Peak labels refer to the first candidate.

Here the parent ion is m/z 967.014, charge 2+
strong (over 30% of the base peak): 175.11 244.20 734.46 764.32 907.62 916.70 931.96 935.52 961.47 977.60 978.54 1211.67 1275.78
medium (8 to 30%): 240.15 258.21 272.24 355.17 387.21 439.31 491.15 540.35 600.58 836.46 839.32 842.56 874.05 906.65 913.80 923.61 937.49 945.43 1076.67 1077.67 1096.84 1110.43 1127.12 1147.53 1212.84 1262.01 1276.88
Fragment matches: 977.60 -> y9+ | 1275.78 -> y13+ | 175.11 -> y1+ | 978.54 -> y9+ iso1 | 931.96 -> y19++ | 734.46 -> y6+ | 1276.88 -> y13+ iso1 | 906.65 -> y8+ | 1076.67 -> y10+ | 258.21 -> b3+ | 240.15 -> b3-H2O+
Proposed peptides: {"ASVLSSLGAAVAATNAM[Oxidation]VQR": "90%"}
Mods: oxidation on M17
Molecular formula: C80H141N25O28S
Theoretical neutral mass: 1932.0099 Da
Share of listed intensity explained: 31%
Cleavages seen: 8 of 19
Protein: Protein SEY1 homolog (TGME49_314970, S8G2I6)
Residues: 316-335
Taxon: Toxoplasma gondii
Precursor neutral mass: 1932.013 Da

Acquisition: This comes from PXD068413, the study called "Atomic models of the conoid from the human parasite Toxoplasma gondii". The biological source of the sample is Toxoplasma gondii. The protease used was trypsin. The spectra were recorded on Orbitrap Eclipse. Low-resolution MS/MS; allow 0.5 m/z on fragment masses.